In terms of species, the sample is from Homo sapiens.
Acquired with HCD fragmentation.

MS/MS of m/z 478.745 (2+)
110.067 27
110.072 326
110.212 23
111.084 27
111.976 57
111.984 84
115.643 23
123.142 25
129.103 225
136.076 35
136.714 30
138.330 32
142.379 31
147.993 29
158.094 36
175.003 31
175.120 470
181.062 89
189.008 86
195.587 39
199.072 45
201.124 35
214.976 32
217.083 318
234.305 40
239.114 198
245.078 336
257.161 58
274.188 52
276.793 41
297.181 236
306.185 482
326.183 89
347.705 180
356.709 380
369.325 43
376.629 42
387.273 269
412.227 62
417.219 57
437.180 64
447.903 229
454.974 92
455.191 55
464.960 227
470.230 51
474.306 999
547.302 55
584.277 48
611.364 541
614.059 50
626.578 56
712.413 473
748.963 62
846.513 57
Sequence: DETHSLVR
Confidence: high
Also possible: none close
Formula: C39H65N13O15; Share of listed intensity explained: 71%; Cleavages seen: 6 of 7; From protein: Outer dynein arm-docking complex subunit 3 (ODAD3, A5D8V7); Stretches of unproven order: D1-E2
Peaks accounted for: 110.072 = Imm-H, 158.094 = y1-NH3, 175.120 = y1, 201.124 = int. SL, 217.083 = a2, 239.114 = int. TH, 245.078 = b2, 257.161 = y2-NH3, 274.188 = y2, 297.181 = y5-H2O 2+, 306.185 = y5 2+, 347.705 = y6-H2O 2+, 356.709 = y6 2+, 387.273 = y3, 412.227 = y7-H2O 2+, 455.191 = int. ETHS, 470.230 = prec-NH3 2+, 474.306 = y4, 611.364 = y5, 712.413 = y6